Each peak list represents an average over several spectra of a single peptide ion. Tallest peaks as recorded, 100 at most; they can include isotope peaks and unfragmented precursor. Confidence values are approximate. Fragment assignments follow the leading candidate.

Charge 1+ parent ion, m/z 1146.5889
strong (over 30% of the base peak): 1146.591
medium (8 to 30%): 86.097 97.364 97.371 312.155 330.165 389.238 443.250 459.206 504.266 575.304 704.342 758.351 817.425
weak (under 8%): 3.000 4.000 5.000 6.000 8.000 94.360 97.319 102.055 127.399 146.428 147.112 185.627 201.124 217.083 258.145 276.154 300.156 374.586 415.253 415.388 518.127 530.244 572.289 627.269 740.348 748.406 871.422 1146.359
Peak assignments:
ion	m/z
y1	147.11
y2	276.15
y3	389.24
y4	504.27
y5	575.30
y6	704.34
y7	817.43
b2	201.12
b3	330.17
b4	443.25
b5	572.29
b7	758.35
b8	871.42
y2-H2O	258.15
b7-H2O	740.35
a4	415.25
precursor	1146.59
int(SE)	217.08
int(ADL)	300.16
int(SEIE)	459.21
imm. L/I	86.10
imm. E	102.06
Proposed peptide: ISEIEADLEK
Match probability: 0.99
Not ruled out: nothing close
Modifications: none
Matched intensity: 79%
From protein: UPF0325 protein YaeH (yaeH, P62768)
Organism: Escherichia coli
Order not fixed by the main ion series: I1-S2

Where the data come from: Sample organism: Escherichia coli. Fragmentation type: HCD.